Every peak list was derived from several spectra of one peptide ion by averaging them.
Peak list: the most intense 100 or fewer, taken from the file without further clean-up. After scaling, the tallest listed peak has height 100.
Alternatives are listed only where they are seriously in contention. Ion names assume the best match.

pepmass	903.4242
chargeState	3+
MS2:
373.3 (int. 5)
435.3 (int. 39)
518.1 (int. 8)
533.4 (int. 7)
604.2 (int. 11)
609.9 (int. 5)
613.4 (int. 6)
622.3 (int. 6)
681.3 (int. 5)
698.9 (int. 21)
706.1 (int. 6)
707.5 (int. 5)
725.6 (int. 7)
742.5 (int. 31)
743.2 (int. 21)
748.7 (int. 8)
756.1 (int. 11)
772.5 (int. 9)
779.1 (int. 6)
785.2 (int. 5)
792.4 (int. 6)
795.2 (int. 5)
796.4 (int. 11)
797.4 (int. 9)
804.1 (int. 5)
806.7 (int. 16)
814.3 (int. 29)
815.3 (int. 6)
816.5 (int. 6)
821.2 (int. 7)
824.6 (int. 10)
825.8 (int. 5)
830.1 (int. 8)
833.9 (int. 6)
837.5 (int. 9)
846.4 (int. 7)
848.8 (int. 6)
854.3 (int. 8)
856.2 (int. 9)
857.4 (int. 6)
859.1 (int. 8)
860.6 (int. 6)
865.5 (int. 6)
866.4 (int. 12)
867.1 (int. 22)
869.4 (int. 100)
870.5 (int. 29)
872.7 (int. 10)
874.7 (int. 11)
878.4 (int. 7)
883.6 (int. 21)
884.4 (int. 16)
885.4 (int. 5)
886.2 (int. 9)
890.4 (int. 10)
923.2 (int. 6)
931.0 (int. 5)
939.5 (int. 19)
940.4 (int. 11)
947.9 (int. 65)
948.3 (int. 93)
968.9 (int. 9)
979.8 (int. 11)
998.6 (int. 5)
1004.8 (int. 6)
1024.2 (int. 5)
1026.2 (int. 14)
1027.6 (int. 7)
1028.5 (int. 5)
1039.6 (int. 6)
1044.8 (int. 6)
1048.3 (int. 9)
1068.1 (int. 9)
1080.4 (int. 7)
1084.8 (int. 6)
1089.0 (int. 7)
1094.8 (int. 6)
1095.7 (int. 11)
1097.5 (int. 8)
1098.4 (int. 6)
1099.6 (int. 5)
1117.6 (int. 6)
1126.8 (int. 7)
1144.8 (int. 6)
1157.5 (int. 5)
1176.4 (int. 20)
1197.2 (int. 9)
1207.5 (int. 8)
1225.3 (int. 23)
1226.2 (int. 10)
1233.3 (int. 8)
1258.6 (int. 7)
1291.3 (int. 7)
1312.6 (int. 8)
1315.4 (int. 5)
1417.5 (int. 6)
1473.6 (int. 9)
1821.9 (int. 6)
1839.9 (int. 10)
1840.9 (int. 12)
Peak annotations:
373.3  y3
604.2  y5
772.5  y7
869.4  y8
435.3  y8++
698.9  y13++
742.5  y14++
806.7  y15++
948.3  y18++
1048.3  y20++
1233.3  y24++
814.3  b8
1097.5  b11
1312.6  b13
748.7  b15++
1839.9  b18
968.9  b19++
796.4  b8-H2O
1080.4  b11-NH3
1207.5  b12-H2O
1258.6  b25-H2O++
856.2  y16++ or b17++
815.3  b8 isotope
870.5  y8 isotope
1840.9  b18 isotope
ID: DQPDGTSLSPVQSPSQSQPPAAC(cam)TPR
Confidence: 0.99
Intensity explained: 42%; Bond coverage: 11 of 25; Protein's organism: Rattus norvegicus; Residues whose order the peaks leave open: D1-Q2, P3-T6, S7-L8, S9-V11, P14-S15, Q16-Q18, P20-A21, A22-C23, T24-R26

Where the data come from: Species of origin: Rattus norvegicus. MS2 fragmentation method: CID. Low-resolution MS/MS; allow 0.5 m/z on fragment masses.